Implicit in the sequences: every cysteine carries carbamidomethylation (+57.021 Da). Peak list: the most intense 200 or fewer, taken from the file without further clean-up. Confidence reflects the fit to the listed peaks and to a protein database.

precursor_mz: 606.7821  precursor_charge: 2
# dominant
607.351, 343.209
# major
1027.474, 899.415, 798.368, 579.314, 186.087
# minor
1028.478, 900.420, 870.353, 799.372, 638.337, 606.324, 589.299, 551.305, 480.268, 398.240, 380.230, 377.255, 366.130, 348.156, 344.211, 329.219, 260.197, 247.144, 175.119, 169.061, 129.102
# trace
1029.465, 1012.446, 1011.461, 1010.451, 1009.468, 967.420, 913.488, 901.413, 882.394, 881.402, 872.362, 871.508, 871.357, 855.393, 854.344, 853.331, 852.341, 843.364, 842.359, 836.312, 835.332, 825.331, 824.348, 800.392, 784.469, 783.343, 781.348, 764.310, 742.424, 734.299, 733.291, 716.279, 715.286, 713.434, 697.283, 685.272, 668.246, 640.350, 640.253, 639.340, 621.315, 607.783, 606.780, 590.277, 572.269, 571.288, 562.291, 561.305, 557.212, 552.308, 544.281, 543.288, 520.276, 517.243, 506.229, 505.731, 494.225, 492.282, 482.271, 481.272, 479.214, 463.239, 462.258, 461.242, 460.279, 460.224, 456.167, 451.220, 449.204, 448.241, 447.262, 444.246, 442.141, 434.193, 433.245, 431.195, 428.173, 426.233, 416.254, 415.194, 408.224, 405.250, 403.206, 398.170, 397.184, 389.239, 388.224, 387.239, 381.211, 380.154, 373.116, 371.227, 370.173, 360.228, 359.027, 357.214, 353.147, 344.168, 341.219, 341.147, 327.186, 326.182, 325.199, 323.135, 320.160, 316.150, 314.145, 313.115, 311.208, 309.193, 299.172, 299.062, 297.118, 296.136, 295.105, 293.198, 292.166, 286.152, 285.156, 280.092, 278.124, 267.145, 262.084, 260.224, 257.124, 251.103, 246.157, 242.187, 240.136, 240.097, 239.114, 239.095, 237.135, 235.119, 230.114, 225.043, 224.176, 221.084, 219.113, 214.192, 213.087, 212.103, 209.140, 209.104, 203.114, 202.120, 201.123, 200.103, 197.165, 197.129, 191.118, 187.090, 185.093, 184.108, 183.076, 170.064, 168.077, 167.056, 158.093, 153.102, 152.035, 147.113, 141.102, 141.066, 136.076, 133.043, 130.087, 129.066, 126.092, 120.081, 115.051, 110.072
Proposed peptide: GQQTCSAHPAR, probability 0.99
Modifications: only the fixed ones
Calculated mass: 1211.5466 Da
Precursor error: +2.5 ppm
Share of listed intensity explained: 46%
Bonds covered: 9 of 10
Protein: H/ACA ribonucleoprotein complex subunit 3 (NOP10, Q9NPE3)
Taxon: Homo sapiens
Peak annotations: 343.21 -> y3, 899.42 -> y8, 798.37 -> y7, 1027.47 -> y9, 186.09 -> b2, 480.27 -> y4, 638.34 -> y6, 900.42 -> y8 isotope, 175.12 -> y1, 169.06 -> b2-NH3, 1028.48 -> y9 isotope, 799.37 -> y7 isotope, 870.35 -> b8, 344.21 -> y3 isotope, 551.31 -> y5, 1010.45 -> y9-NH3, 314.15 -> b3, 110.07 -> imm H, 297.12 -> b3-NH3, 842.36 -> a8, 639.34 -> y6 isotope, 606.78 -> prec^2+, 481.27 -> y4 isotope, 230.11 -> QT internal, 1011.46 -> y9-NH3 isotope, 871.36 -> b8 isotope, 415.19 -> b4, 1009.47 -> y9-H2O, 246.16 -> y2, 326.18 -> y3-NH3, 212.10 -> QT-H2O internal, 843.36 -> a8 isotope, 552.31 -> y5 isotope, 853.33 -> b8-NH3, 397.18 -> b4-H2O, 881.40 -> y8-H2O, 158.09 -> a2, 557.21 -> b5-H2O, 187.09 -> b2 isotope, 325.20 -> y3-H2O, 733.29 -> b7, 852.34 -> b8-H2O, 202.12 -> QT-CO internal, 398.17 -> b4-NH3, 296.14 -> b3-H2O, 505.73 -> y9-NH3^2+, 209.10 -> AH internal, 882.39 -> y8-NH3, 463.24 -> y4-NH3, 235.12 -> HP internal, 734.30 -> b7 isotope, 456.17 -> CSAH internal, 133.04 -> imm C(cam), 781.35 -> y7-NH3, 168.08 -> b2-H2O, 506.23 -> y9-NH3^2+ isotope, 327.19 -> y3-NH3 isotope, 482.27 -> y4 2nd isotope, 170.06 -> b2-NH3 isotope, 872.36 -> b8 2nd isotope, 715.29 -> b7-H2O, 621.32 -> y6-NH3, 262.08 -> TC internal, 286.15 -> a3, 257.12 -> QQ internal, 462.26 -> y4-H2O

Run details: Sample from Homo sapiens. Sample conditions: strain: HEK293T; material: cells; method: Q Exactive, data-dependent MS/MS. Note that fragmentation was by HCD.